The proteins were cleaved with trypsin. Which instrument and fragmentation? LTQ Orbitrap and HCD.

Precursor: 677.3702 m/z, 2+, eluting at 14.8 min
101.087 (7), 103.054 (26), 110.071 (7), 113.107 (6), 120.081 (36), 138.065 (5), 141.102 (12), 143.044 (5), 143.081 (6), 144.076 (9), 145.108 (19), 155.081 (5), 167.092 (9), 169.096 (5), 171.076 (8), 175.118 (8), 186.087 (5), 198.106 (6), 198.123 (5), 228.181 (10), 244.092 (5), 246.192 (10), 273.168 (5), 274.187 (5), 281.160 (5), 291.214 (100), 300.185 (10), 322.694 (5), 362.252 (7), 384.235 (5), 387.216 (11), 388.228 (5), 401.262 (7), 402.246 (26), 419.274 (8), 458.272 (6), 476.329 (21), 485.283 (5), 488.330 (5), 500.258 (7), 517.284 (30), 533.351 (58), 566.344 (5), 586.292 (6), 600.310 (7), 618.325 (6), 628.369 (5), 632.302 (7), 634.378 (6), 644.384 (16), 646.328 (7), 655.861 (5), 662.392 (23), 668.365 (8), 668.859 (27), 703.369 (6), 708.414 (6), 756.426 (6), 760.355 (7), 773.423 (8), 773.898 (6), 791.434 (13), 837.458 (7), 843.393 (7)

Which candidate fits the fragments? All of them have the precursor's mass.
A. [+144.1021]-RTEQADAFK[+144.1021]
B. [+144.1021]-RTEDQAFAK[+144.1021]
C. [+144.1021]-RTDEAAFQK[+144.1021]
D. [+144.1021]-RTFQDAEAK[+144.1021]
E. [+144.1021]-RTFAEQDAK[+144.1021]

C

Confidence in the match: 0.99
Peak annotations: 291.214: y1; 419.274: y2; 566.344: y3; 708.414: y5; 837.458: y6; 517.284: b3; 646.328: b4; 274.187: y1-NH3; 401.262: y2-H2O; 402.246: y2-NH3; 500.258: b3-NH3; 668.365: prec-H2O^2; 668.859: prec-NH3^2; 120.081: imm(F); 145.108: tag ion